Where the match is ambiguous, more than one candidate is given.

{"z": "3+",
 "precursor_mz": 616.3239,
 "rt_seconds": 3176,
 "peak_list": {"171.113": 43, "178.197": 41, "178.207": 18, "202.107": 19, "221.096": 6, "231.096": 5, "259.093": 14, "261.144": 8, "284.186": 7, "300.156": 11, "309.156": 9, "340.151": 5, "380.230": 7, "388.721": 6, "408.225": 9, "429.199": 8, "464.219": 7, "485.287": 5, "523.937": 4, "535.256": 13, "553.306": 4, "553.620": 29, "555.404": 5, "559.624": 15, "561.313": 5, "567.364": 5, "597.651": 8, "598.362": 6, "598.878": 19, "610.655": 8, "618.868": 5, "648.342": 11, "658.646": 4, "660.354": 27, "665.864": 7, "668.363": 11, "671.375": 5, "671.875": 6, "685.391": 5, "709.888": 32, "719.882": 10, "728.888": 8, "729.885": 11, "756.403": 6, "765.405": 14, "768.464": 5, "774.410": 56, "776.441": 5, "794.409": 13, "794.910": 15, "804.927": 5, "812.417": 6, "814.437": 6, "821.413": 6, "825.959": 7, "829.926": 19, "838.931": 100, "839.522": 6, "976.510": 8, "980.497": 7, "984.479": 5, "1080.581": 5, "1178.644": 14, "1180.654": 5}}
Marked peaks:
221.096 y2+
464.219 y4+
535.256 y5+
648.342 y6+
776.441 y7+
388.721 y7++
976.510 y9+
660.354 y12++
709.888 y13++
774.410 y14++
838.931 y15++
559.624 y15+++
171.113 b2+
300.156 b3+
429.199 b4+
765.405 y14-H2O++
829.926 y15-H2O++
804.927 b15-H2O++
610.655 p-NH3+++
231.096 internal EE-CO
259.093 internal EE
Match: GIEEVSQKAEKLAKDMA - 99%
Molecular formula: C78H135N21O28S
Explained intensity: 51%
Bonds covered: 10 of 16
Neutral mass: 1845.950 Da
Order not shown by the fragments: G1-I2, S6-K8, A9-E10, K14-D15, M16-A17

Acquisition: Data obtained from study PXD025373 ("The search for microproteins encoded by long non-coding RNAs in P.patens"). The sample under study is from Physcomitrium patens. Sample conditions: material: gametophore; extract: endogenous peptides. The peptides went into the measurement without being digested by a protease. Fragmentation by HCD; spectra measured on Q Exactive HF.